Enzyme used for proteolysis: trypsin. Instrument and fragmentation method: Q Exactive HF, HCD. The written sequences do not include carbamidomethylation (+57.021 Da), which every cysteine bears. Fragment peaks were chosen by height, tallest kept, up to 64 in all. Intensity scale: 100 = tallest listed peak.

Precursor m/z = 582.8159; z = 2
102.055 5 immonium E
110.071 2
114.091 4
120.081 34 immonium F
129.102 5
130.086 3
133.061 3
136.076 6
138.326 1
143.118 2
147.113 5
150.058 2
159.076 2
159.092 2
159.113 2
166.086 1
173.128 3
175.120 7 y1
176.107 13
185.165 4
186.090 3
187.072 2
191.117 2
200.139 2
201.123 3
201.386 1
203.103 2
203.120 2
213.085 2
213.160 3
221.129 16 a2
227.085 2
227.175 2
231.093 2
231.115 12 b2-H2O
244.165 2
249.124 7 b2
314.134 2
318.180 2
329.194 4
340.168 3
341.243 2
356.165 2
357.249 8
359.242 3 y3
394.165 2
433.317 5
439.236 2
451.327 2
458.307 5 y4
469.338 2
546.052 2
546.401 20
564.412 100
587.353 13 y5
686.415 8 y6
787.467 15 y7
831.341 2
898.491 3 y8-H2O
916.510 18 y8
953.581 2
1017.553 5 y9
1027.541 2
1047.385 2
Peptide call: FTETVEVALR (prob. 99%)
PTMs: none
Theoretical neutral mass: 1163.6186 Da
Precursor error: -1.2 ppm
Cleavages seen: 8 of 9
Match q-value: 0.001
Precursor neutral mass: 1163.617 Da
Order not shown by the fragments: A8-L9